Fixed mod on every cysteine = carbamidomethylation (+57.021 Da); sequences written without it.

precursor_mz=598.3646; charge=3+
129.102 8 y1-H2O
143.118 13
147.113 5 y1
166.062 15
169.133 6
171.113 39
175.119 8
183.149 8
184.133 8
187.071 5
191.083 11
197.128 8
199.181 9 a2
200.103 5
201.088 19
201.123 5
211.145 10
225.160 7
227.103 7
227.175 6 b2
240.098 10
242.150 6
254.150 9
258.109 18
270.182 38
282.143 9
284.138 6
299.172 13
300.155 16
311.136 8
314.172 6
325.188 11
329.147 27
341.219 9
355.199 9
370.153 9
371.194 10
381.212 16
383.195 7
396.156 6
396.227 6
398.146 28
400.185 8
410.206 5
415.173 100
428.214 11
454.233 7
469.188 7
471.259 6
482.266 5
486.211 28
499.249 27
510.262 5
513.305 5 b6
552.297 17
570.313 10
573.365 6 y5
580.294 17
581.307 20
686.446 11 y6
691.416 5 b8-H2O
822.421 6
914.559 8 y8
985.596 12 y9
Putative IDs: {"LLGATGPVVADLLDVVIK": "very likely, 90%"}
Share of listed intensity explained: 9%
Organism: Streptomyces rimosus
Neutral mass: 1792.072 Da

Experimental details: Derived from Streptomyces rimosus subsp. rimosus. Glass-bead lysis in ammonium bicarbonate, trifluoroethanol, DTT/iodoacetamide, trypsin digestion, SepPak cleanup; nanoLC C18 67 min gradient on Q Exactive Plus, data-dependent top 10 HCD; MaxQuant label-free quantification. Sample conditions: material: cells. Digestion: trypsin. Charge deconvolution was applied to those fragments whose charge was readable.